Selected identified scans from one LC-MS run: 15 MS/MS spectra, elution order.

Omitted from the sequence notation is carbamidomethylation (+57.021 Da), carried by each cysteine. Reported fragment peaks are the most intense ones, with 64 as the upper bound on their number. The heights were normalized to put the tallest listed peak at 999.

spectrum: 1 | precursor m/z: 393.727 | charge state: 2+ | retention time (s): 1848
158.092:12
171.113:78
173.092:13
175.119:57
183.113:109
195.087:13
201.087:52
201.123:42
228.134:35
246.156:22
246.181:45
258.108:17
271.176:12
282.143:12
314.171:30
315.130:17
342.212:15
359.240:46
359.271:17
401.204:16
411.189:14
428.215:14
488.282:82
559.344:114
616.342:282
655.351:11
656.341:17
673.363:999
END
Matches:
* IGGAELAR (high)
Fragment assignments: y1-NH3+ 158.092, b2+ 171.113, internal AE-CO 173.092, y1+ 175.119, internal AE 201.087, b3+ 228.134, y2+ 246.156, internal GAE 258.108, internal AEL 314.171, internal GGAE 315.130, y3-NH3+ 342.212, y3+ 359.240, b5+ 428.215, y4+ 488.282, y6+ 616.342, y7-H2O+ 655.351, y7-NH3+ 656.341, y7+ 673.363

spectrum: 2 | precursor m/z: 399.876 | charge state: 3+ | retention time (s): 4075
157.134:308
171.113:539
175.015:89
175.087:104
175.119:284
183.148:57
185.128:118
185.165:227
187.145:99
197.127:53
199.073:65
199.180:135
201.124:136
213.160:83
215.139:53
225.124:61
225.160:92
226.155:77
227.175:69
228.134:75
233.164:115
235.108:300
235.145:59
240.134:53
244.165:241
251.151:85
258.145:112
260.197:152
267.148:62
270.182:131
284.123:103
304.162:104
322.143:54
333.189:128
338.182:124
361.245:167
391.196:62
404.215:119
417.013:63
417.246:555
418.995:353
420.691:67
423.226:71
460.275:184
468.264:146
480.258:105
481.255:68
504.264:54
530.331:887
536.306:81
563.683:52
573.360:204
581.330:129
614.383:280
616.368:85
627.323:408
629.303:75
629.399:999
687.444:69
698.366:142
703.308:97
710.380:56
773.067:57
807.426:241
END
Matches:
* DFKPEGYTLK (fairly high)
Fragment assignments: a2+ 235.108, y2+ 260.197, y3+ 361.245, b3+ 391.196, y7++ 404.215, y8++ 468.264, y5+ 581.330, y7+ 807.426
Probably mixed in: GIVLIER (2+, m/z 400.25): b2+ 171.113, y1+ 175.119, b3+ 270.182, y2+ 304.162, y3+ 417.246, y4+ 530.331, y5+ 629.399

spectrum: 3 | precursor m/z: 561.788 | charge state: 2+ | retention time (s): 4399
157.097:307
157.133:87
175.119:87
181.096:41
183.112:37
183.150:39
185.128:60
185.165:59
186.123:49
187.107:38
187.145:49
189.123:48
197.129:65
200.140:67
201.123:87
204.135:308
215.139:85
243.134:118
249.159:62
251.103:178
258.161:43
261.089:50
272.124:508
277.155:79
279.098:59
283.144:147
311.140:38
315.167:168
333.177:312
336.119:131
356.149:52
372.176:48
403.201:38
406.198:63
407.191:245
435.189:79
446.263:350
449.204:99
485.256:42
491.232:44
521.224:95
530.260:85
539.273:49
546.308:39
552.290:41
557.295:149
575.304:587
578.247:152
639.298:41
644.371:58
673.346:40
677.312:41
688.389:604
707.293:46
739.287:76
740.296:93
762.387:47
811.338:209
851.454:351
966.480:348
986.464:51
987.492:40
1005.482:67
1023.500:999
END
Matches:
* VGDYIEIEGK (high)
Fragment assignments: b2+ 157.097, y2-H2O+ 186.123, y2-NH3+ 187.107, y2+ 204.135, internal IE-CO 215.139, internal IE 243.134, internal YI-CO 249.159, internal DY-CO 251.103, b3+ 272.124, internal YI 277.155, internal DY 279.098, y3-H2O+ 315.167, y3+ 333.177, internal GDY 336.119, internal EIE 372.176, internal YIE 406.198, a4+ 407.191, b4+ 435.189, y4+ 446.263, internal GDYI 449.204, internal DYIE 521.224, b5-H2O+ 530.260, y5-H2O+ 557.295, y5+ 575.304, b6+ 677.312, y6+ 688.389, y7+ 851.454, y8+ 966.480, y9-H2O+ 1005.482, y9+ 1023.500

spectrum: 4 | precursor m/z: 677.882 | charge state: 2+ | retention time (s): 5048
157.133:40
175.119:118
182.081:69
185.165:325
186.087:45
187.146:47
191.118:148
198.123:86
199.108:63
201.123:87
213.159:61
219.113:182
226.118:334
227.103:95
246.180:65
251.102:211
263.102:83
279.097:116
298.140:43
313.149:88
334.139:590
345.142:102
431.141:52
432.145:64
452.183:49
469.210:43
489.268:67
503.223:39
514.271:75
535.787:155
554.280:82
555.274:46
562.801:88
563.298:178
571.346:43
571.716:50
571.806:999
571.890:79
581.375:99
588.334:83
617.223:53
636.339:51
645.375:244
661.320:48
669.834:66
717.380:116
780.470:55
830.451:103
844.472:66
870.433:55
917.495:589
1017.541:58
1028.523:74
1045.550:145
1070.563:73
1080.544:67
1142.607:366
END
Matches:
* VIPQSLEVENVK (high)
Fragment assignments: a2+ 185.165, internal PQ-CO 198.123, internal SL 201.123, b2+ 213.159, internal PQ 226.118, y2+ 246.180, internal PQS 313.149, y4+ 489.268, y9-H2O++ 514.271, internal PQSLE 555.274, y10-H2O++ 562.801, y10-NH3++ 563.298, y10++ 571.806, y5+ 588.334, y6+ 717.380, y7+ 830.451, y8+ 917.495, y9-NH3+ 1028.523, y9+ 1045.550, y10+ 1142.607

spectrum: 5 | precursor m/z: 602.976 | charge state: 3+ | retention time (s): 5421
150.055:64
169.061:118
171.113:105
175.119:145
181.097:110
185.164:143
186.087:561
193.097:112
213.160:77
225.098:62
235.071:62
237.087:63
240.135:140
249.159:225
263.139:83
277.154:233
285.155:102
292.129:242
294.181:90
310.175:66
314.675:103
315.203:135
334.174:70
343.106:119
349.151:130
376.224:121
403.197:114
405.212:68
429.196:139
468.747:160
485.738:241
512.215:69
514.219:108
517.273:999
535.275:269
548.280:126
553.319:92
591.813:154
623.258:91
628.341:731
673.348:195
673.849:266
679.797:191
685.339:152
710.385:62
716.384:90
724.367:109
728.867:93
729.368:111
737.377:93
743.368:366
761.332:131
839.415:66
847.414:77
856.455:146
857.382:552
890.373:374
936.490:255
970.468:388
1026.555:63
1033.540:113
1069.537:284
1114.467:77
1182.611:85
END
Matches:
* LGYQYIVIGDHSQSAR (high)
Fragment assignments: b2+ 171.113, y1+ 175.119, b3+ 334.174, internal GYQ 349.151, internal YIV 376.224, internal QYI 405.212, y8++ 429.196, y9++ 485.738, internal GYQY 512.215, y10++ 535.275, y5+ 548.280, y11++ 591.813, y12++ 673.348, b12++ 673.849, y6+ 685.339, b13-H2O++ 728.867, b13-NH3++ 729.368, y13++ 737.377, y15++ 847.414, y8+ 857.382, y9+ 970.468, y10+ 1069.537, y11+ 1182.611

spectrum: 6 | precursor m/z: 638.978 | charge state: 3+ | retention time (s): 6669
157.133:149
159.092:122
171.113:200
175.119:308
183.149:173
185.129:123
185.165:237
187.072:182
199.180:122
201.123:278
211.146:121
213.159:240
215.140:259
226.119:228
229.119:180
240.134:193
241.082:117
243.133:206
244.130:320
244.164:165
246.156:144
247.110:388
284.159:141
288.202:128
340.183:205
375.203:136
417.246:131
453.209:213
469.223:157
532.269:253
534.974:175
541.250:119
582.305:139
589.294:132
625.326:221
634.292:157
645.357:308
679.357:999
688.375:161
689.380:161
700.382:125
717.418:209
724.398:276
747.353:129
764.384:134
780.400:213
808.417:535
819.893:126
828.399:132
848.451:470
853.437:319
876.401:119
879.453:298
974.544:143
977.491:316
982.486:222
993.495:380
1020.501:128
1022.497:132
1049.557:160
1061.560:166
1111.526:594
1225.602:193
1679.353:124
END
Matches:
* KMPPYFEGGQTPLYMR (high)
Fragment assignments: y1+ 175.119, y5++ 340.183, y3+ 469.223, y4+ 582.305, y5+ 679.357, b6-NH3+ 747.353, b6+ 764.384, y6+ 780.400, y14-NH3++ 819.893, y14++ 828.399, b7-NH3+ 876.401, y9+ 1022.497

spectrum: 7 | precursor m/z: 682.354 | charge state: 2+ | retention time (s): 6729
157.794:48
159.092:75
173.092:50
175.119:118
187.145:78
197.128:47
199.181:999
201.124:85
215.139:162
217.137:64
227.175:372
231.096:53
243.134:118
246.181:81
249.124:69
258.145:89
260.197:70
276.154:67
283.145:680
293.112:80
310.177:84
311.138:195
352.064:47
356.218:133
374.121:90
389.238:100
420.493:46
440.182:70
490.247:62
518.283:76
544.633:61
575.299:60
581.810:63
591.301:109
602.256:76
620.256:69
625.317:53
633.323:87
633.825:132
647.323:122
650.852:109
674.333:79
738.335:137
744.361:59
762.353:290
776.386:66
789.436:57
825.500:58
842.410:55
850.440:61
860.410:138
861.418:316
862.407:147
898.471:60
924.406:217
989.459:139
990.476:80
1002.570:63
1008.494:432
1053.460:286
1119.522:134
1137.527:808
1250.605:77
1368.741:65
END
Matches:
* IIEFVDEEIEK (high)
Fragment assignments: a2+ 199.181, internal IE-CO 215.139, b2+ 227.175, internal IE 243.134, y2-H2O+ 258.145, y2+ 276.154, b3+ 356.218, internal DEE 374.121, y3+ 389.238, y4+ 518.283, y5+ 647.323, y6+ 762.353, y7+ 861.418, y8-H2O+ 990.476, y8+ 1008.494, y9-H2O+ 1119.522, y9+ 1137.527, y10+ 1250.605
Probably mixed in: FYEWM(ox)TDEVK (2+, m/z 682.30): y2+ 246.181, b2+ 311.138, b3+ 440.182, y4+ 490.247, y5+ 591.301, y6+ 738.335, y7+ 924.406, y8+ 1053.460

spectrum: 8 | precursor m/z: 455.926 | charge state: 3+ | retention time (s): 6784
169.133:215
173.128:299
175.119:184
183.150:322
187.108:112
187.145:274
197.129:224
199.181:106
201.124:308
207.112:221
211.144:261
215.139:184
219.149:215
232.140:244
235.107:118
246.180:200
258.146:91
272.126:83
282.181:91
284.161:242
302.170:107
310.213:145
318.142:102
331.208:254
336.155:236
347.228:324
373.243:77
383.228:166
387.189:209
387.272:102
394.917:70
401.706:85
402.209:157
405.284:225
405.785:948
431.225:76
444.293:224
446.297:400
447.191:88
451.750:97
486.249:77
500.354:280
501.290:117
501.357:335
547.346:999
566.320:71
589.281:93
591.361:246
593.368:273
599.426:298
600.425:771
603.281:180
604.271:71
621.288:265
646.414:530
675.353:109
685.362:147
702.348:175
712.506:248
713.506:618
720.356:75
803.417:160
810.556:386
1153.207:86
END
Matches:
* YATLGDVVTVTVK (high)
Fragment assignments: a2+ 207.112, y4-NH3++ 215.139, b2+ 235.107, y2+ 246.180, internal GDV 272.126, internal TVT-H2O 284.161, internal TVT 302.170, b3-H2O+ 318.142, b3+ 336.155, y3+ 347.228, y7++ 373.243, internal TLGD 387.189, b4-H2O+ 431.225, y4+ 446.297, y5+ 547.346, b6-H2O+ 603.281, b6+ 621.288, y6+ 646.414, b7-H2O+ 702.348, b7+ 720.356

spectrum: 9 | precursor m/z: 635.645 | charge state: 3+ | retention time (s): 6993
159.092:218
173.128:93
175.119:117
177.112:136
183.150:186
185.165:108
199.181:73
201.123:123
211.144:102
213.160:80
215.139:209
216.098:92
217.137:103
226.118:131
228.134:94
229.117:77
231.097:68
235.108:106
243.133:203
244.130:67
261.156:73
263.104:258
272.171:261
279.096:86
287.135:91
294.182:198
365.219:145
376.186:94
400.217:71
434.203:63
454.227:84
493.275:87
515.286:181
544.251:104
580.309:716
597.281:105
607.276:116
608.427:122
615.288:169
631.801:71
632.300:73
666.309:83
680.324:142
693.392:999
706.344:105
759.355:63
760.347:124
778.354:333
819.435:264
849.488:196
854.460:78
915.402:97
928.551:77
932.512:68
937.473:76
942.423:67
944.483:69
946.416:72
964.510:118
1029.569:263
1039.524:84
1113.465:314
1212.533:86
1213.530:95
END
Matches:
* AFSHTAYYDGVISQAFK (high)
Fragment assignments: internal SQA 287.135, y2+ 294.182, y3+ 365.219, internal ISQA 400.217, internal SQAF 434.203, y4+ 493.275, b5+ 544.251, y5+ 580.309, b6-H2O+ 597.281, b6+ 615.288, y6+ 693.392, b7-H2O+ 760.347, b7+ 778.354, y8+ 849.488, y9+ 964.510, b10+ 1113.465, b11+ 1212.533, b11+ iso1 1213.530

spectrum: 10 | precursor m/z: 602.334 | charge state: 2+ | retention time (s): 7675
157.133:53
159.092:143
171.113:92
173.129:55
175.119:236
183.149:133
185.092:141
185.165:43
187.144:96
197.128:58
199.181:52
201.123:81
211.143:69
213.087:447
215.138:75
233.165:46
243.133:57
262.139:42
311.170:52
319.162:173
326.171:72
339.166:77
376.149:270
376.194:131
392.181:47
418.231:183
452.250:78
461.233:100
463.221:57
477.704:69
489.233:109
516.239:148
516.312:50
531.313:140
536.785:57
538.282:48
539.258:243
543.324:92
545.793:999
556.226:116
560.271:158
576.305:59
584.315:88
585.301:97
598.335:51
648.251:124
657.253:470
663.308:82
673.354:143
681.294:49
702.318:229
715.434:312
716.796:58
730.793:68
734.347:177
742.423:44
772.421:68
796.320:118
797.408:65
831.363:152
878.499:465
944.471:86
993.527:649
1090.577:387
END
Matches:
* IPDYLALVGDK (high)
Fragment assignments: a2+ 183.149, internal PD-CO 185.092, b2+ 211.143, internal PD 213.087, y2+ 262.139, y3+ 319.162, b3+ 326.171, internal PDY 376.149, internal DYL 392.181, y4+ 418.231, internal DYLA 463.221, b4+ 489.233, y5+ 531.313, y10-H2O++ 536.785, y10++ 545.793, internal PDYLA 560.271, b6+ 673.354, y7+ 715.434, y8+ 878.499, y9+ 993.527, y10+ 1090.577
Probably mixed in: EREEHDWESDFLEYYSNR (4+, m/z 601.76): y1+ 175.119, y3+ 376.194, y4+ 539.258, b5+ 681.294, y5+ 702.318, b6+ 796.320, y6+ 831.363

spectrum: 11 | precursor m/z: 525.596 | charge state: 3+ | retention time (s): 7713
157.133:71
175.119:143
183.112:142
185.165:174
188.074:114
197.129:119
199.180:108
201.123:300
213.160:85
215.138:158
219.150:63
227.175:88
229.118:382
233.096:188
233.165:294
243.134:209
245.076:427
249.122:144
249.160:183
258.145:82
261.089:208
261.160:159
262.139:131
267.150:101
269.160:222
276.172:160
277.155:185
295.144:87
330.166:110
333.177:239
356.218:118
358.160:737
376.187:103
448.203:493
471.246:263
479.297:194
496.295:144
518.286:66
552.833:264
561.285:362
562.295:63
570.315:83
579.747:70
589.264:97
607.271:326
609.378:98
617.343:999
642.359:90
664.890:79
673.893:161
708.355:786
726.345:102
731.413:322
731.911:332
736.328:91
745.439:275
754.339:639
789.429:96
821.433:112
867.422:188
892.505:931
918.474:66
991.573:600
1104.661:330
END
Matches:
* KESFDFIFIDADK (high)
Fragment assignments: b2+ 258.145, y2+ 262.139, y3+ 333.177, internal DFI 376.187, y4+ 448.203, y5+ 561.285, b5-H2O+ 589.264, b5+ 607.271, y6+ 708.355, a6+ 726.345, b6-H2O+ 736.328, b6+ 754.339, y7+ 821.433, b7+ 867.422
Probably mixed in: IDEIIVFKPLTMR (3+, m/z 525.64): y1+ 175.119, b2+ 229.118, b3+ 358.160, b4+ 471.246, y5+ 617.343, y6+ 745.439, y7+ 892.505, y8+ 991.573, y9+ 1104.661

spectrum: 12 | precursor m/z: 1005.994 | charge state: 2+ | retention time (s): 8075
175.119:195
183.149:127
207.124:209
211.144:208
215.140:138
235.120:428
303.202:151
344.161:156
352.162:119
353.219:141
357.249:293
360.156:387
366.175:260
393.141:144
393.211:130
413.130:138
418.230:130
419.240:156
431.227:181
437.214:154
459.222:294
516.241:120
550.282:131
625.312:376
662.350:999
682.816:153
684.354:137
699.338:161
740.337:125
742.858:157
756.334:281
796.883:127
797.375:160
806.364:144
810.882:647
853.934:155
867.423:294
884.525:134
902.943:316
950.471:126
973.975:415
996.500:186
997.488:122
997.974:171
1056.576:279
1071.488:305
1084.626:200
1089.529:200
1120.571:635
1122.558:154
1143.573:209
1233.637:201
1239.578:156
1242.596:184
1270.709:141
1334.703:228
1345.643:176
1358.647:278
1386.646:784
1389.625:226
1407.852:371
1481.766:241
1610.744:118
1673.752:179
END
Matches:
* EEDGVFTIGLTSVAAAM(ox)AGR (fairly high)
Fragment assignments: y1+ 175.119, b4-H2O+ 413.130, y10+ 950.471, p-NH3++ 997.488, y12-CH4SO+ 1056.576, y12+ 1120.571, y13+ 1233.637, y14-CH4SO+ 1270.709, y14+ 1334.703, y15+ 1481.766

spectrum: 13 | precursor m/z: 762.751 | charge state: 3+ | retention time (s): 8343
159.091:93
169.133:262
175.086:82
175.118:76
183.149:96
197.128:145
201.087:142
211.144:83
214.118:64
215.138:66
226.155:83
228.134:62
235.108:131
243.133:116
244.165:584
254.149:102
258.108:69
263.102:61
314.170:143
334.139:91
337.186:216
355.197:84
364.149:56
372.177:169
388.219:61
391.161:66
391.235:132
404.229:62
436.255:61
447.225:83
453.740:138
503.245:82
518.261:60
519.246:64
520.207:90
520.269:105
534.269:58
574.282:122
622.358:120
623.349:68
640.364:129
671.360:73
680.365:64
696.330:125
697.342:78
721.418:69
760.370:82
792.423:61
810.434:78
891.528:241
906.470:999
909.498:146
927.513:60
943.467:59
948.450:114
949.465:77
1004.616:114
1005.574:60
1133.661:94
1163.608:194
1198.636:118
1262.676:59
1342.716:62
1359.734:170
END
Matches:
* EAIINVSTVPVGTVPIYEAWK (fairly high)
Fragment assignments: imm(W) 159.091, b2+ 201.087, internal PVG 254.149, b3+ 314.170, internal PVGT 355.197, internal YEA 364.149, y3+ 404.229, y7++ 453.740, internal PIYEA 574.282, b6-H2O+ 622.358, b6+ 640.364, y12-H2O++ 671.360, y12++ 680.365, y5+ 696.330, internal PIYEAW 760.370, b8-H2O+ 810.434, y7+ 906.470, b9-H2O+ 909.498, b9+ 927.513, y10+ 1163.608, y11+ 1262.676, y12+ 1359.734

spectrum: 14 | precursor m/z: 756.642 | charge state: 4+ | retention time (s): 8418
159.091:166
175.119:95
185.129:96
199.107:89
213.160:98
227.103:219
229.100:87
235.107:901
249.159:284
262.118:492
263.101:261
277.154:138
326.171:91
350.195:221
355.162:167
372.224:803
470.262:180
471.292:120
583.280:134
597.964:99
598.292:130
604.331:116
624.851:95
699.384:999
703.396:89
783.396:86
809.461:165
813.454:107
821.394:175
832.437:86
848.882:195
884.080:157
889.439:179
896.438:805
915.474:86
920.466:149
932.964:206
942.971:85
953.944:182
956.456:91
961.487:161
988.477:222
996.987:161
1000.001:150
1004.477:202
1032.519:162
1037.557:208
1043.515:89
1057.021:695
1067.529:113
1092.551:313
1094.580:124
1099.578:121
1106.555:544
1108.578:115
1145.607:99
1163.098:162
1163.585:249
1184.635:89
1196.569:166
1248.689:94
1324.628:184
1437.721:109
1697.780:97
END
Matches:
* IDDRPVIIDFWVDREENVLPMVPAGK (fairly high)
Fragment assignments: imm(W) 159.091, y7++ 350.195, y4+ 372.224, y5+ 471.292, y7+ 699.384, y16++ 920.466, b16++ 1000.001, b9+ 1037.557, b17++ 1057.021, b18++ 1106.555, b19++ 1163.098, b10+ 1184.635
Probably mixed in: DFTDPEQIQEFVTHSWYK (3+, m/z 757.35): b2+ 263.101, y6+ 821.394, y8+ 1067.529, y9+ 1196.569, y10+ 1324.628, y11+ 1437.721

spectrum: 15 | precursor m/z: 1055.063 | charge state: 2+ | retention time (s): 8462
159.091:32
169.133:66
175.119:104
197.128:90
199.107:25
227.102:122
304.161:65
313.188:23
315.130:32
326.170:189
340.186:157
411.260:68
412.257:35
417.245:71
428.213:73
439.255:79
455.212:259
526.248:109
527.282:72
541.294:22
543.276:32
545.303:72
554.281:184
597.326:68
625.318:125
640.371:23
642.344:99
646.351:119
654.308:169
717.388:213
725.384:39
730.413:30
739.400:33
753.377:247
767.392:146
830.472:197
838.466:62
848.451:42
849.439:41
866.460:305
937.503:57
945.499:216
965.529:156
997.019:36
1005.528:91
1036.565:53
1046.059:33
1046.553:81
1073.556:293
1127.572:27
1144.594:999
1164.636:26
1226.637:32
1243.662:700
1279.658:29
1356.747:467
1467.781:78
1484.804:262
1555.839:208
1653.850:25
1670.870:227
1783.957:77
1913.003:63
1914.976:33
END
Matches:
* VPELDAQLVAQDIATQIER (high)
Fragment assignments: a2+ 169.133, y1+ 175.119, b2+ 197.128, internal PE-CO 199.107, internal PE 227.102, y2+ 304.161, internal AQL 313.188, internal DAQ 315.130, b3+ 326.170, internal PEL 340.186, a4+ 411.260, internal AQLV 412.257, y3+ 417.245, internal LDAQ 428.213, b4+ 439.255, internal PELD 455.212, internal PELDA 526.248, y4+ 545.303, b5+ 554.281, a6+ 597.326, b6+ 625.318, y5+ 646.351, internal PELDAQ 654.308, y6+ 717.388, a7+ 725.384, b7+ 753.377, y7+ 830.472, a8+ 838.466, b8-H2O+ 848.451, b8-NH3+ 849.439, b8+ 866.460, y8+ 945.499, b9+ 965.529, y18-NH3++ 997.019, y18++ 1005.528, b10+ 1036.565, p-H2O++ 1046.059, p-NH3++ 1046.553, y9+ 1073.556, y10-NH3+ 1127.572, y10+ 1144.594, y11-NH3+ 1226.637, y11+ 1243.662, b12+ 1279.658, y12+ 1356.747, y13-NH3+ 1467.781, y13+ 1484.804, y14+ 1555.839, y15-NH3+ 1653.850, y15+ 1670.870, y16+ 1783.957, y17+ 1913.003

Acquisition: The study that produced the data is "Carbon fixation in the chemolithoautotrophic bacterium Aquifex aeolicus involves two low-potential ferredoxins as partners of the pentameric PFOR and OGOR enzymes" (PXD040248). The material is from Aquifex aeolicus. Proteolysis was carried out with trypsin. The mass spectrometer used was Q Exactive, with HCD as the fragmentation method.